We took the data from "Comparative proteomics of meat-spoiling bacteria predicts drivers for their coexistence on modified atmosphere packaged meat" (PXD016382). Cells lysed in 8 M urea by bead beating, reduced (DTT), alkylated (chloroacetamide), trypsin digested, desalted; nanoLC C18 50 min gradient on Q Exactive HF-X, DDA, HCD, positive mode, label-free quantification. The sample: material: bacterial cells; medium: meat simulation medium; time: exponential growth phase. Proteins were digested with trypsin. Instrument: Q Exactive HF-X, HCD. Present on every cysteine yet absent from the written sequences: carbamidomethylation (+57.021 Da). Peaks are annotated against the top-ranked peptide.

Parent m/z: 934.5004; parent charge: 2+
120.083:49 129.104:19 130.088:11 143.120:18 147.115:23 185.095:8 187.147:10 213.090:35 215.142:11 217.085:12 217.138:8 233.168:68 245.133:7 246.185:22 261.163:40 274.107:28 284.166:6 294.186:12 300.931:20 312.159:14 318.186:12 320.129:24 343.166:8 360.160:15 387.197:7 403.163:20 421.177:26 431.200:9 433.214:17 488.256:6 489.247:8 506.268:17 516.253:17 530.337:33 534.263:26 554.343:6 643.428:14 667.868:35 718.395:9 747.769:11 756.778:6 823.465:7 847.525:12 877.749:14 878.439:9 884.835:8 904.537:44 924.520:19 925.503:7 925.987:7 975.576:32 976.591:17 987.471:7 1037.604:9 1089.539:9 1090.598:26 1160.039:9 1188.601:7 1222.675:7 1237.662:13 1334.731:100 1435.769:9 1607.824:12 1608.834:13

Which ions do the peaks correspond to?
y13 = 1334.731, a2 = 233.168, imm. F = 120.083, y9 = 904.537, b2 = 261.163, y13(2+) = 667.868, y5 = 530.337, y10 = 975.576, internal GDT = 274.107, b5 = 534.263, internal FGDT = 421.177, y11 = 1090.598, internal FGD = 320.129, y1 = 147.115, y2 = 246.185, y1-H2O = 129.104, b4 = 433.214, a5 = 506.268, b5-H2O = 516.253, internal PFD = 360.160, y6 = 643.428, y16 M+1 = 1608.834, b3 = 318.186, internal DT = 217.085, y16 = 1607.824, y1-NH3 = 130.088, y14(2+) = 718.395, y14 = 1435.769, internal PFDA = 431.200, internal PF-CO = 217.138, internal PF = 245.133, precursor-NH3(2+) = 925.987

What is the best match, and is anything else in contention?
1. IFGDTPFDAGGFIGNIVK (0.99)

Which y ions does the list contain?
y1, y2, y5, y6, y9, y10, y11, y13, y14 and y16.

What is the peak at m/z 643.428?
Ion y6 is the peak at m/z 643.428: the last 6 residues (IGNIVK), charge 1+.